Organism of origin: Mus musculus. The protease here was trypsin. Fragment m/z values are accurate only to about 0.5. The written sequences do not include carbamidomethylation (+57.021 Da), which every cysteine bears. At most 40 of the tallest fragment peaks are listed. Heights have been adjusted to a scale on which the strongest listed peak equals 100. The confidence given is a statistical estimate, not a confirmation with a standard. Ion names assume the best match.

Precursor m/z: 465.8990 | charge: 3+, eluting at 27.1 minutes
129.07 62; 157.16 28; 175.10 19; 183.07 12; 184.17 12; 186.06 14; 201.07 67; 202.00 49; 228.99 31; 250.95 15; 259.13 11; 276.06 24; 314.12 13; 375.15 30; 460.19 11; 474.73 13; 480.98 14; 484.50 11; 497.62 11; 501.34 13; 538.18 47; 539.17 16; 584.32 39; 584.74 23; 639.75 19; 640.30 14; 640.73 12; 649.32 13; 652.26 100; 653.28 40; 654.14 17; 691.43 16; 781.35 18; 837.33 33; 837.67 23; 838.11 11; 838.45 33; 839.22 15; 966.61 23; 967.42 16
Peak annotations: {"y5": 652.26, "a2": 201.07, "y4": 538.18, "y5 M+1": 653.28, "y10(2+)": 584.32, "y7": 837.33, "b2": 228.99, "y3": 375.15, "y2": 276.06, "y1": 175.10, "y11-18(2+)": 639.75, "y4 M+1": 539.17, "y8-18(2+)": 474.73, "y2-17": 259.13, "parent-18(3+)": 460.19}
Ranked matches:
  VESNEGKNYVTR: near certain
Formula: C58H94N18O22
Calculated monoisotopic mass: 1394.6790 Da
Precursor mass error: -2.7 ppm
Intensity explained: 51%
Bond coverage: 7 of 11
Observed mass: 1394.675 Da